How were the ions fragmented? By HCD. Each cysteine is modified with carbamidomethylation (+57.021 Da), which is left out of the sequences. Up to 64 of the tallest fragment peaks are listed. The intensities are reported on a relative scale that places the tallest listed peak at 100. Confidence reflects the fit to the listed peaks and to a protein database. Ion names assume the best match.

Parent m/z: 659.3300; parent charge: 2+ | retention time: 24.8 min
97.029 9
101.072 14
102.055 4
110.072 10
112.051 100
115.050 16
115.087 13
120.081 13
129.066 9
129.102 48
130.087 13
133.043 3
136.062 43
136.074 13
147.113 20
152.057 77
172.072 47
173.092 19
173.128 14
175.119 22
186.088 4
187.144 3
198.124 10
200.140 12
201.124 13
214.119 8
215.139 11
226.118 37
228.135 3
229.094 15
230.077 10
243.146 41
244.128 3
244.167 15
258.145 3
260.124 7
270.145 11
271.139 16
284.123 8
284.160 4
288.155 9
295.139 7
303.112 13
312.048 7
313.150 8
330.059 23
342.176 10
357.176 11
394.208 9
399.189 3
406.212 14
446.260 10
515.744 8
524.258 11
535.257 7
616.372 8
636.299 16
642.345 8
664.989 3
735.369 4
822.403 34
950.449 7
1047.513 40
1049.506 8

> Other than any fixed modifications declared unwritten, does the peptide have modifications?
Yes, specifically carbamylation on the N-terminus.

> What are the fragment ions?
147.11 = y(1), 406.21 = y(3), 535.26 = y(4), 636.30 = y(5), 735.37 = y(6), 822.40 = y(7), 950.45 = y(8), 1047.51 = y(9), 524.26 = y(9)^2+, 115.05 = b(1), 172.07 = b(2), 271.14 = b(3), 129.10 = y(1)-H2O, 130.09 = y(1)-NH3, 515.74 = y(9)-NH3^2+, 243.15 = a(3), 270.15 = internal-SVT-H2O, 288.16 = internal-SVT, 295.14 = internal-PQS-H2O, 313.15 = internal-PQS, 101.07 = immonium Q, 102.06 = immonium E, 133.04 = immonium C(cam)

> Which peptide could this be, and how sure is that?
[+43.0058]-AGVPQSVTECVK, probability 99%

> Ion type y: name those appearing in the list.
y1, y3, y4, y5, y6, y7, y8 and y9.